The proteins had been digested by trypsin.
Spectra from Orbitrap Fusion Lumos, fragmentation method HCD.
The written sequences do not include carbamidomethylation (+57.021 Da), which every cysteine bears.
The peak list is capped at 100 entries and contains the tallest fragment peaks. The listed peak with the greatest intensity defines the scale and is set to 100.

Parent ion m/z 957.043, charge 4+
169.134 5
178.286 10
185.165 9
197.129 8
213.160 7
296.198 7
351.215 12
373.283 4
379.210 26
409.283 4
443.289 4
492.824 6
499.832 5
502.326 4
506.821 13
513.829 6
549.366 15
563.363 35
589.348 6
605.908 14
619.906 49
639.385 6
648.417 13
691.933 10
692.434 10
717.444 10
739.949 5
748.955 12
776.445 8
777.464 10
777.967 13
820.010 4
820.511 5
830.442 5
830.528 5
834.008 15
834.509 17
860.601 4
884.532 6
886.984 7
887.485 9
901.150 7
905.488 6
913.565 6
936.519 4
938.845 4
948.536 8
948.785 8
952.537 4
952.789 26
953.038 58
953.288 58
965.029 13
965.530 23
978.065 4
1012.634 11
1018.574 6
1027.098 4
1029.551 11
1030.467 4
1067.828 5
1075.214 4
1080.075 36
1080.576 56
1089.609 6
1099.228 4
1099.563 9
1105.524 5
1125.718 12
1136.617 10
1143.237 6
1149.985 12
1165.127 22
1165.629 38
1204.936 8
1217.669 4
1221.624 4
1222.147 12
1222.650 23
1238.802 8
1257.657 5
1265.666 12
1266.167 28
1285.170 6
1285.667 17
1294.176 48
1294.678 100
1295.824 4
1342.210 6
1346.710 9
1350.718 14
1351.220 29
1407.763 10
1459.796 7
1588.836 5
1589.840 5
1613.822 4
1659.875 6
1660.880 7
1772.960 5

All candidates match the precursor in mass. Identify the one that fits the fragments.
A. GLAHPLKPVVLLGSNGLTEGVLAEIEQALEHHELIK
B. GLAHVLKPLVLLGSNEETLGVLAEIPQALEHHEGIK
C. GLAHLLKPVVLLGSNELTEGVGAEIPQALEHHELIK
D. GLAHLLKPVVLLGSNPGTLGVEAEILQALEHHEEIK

A.

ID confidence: 0.99
Fragment annotation:
m/z 373.283: y3
m/z 502.326: y4
m/z 639.385: y5
m/z 776.445: y6
m/z 905.488: y7
m/z 1018.574: y8
m/z 1089.609: y9
m/z 1217.669: y10
m/z 1346.710: y11
m/z 1459.796: y12
m/z 1588.836: y13
m/z 1659.875: y14
m/z 830.442: y14(2+)
m/z 1772.960: y15
m/z 886.984: y15(2+)
m/z 936.519: y16(2+)
m/z 965.029: y17(2+)
m/z 1029.551: y18(2+)
m/z 1080.075: y19(2+)
m/z 1136.617: y20(2+)
m/z 1165.127: y21(2+)
m/z 1222.147: y22(2+)
m/z 1265.666: y23(2+)
m/z 1294.176: y24(2+)
m/z 1350.718: y25(2+)
m/z 379.210: b4
m/z 589.348: b6
m/z 717.444: b7
m/z 913.565: b9
m/z 1012.634: b10
m/z 506.821: b10(2+)
m/z 1125.718: b11
m/z 563.363: b11(2+)
m/z 1238.802: b12
m/z 619.906: b12(2+)
m/z 1295.824: b13
m/z 648.417: b13(2+)
m/z 691.933: b14(2+)
m/z 748.955: b15(2+)
m/z 777.464: b16(2+)
m/z 834.008: b17(2+)
m/z 884.532: b18(2+)
m/z 1027.098: b21(2+)
m/z 887.485: y7-18
m/z 1285.170: y24-18(2+)
m/z 1285.667: y24-17(2+)
m/z 1342.210: y25-17(2+)
m/z 739.949: b15-18(2+)
m/z 351.215: a4
m/z 952.537: precursor-18(4+)
m/z 952.789: precursor-17(4+)
m/z 169.134: int. PV-28
m/z 185.165: int. VL-28
m/z 197.129: int. PV
m/z 213.160: int. VL
m/z 296.198: int. PVV
m/z 409.283: int. PVVL
m/z 692.434: b14(2+) iso1
m/z 777.967: b16(2+) iso1
m/z 834.509: b17(2+) iso1
m/z 953.038: precursor-17(4+) iso1
m/z 953.288: precursor-17(4+) iso2
m/z 965.530: y17(2+) iso1
m/z 1080.576: y19(2+) iso1
m/z 1165.629: y21(2+) iso1
m/z 1222.650: y22(2+) iso1
m/z 1266.167: y23(2+) iso1
m/z 1294.678: y24(2+) iso1
m/z 1351.220: y25(2+) iso1
m/z 1589.840: y13 iso1
m/z 1660.880: y14 iso1